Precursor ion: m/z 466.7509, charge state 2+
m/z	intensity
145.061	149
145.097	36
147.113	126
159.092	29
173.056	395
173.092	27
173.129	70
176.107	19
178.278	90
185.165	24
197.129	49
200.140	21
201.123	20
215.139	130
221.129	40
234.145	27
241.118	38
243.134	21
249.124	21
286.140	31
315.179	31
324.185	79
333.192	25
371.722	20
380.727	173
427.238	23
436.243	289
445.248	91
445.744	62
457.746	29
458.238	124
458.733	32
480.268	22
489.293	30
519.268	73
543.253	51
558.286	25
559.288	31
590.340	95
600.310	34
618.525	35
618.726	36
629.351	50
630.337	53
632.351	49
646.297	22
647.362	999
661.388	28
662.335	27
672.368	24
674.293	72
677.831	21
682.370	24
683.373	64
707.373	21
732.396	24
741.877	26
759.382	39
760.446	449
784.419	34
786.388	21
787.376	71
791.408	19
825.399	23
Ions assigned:
  147.11 y1 +K
  333.19 y2 +W
  489.29 y3 +R
  590.34 y4 +T
  647.36 y5 +G
  324.19 y5++
  760.45 y6 +I
  380.73 y6++
  173.06 b1 +[+43.0058]-E
  286.14 b2 +I
  600.31 b5 +GTR
  786.39 b6 +W
  629.35 y5-H2O
  630.34 y5-NH3
  315.18 y5-H2O++
  371.72 y6-H2O++
  145.06 a1
  457.75 precursor-H2O++
  458.24 precursor-NH3++
  159.09 imm. W
Interpretation: [+43.0058]-EIGTRWK (high)
Molecular formula: C41H65N13O12
Calculated mass: 931.4876 Da
Explained intensity: 60%
Bond coverage: 6 of 6
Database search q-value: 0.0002
Organism: Homo sapiens

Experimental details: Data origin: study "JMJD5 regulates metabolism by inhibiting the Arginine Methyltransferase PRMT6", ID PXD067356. Organisms in this study: Homo sapiens and Mus musculus. Recorded for this sample: genotype: JMJD5 wild type. The peptides result from digestion with trypsin. Recorded with HCD fragmentation (instrument: Orbitrap Fusion Lumos).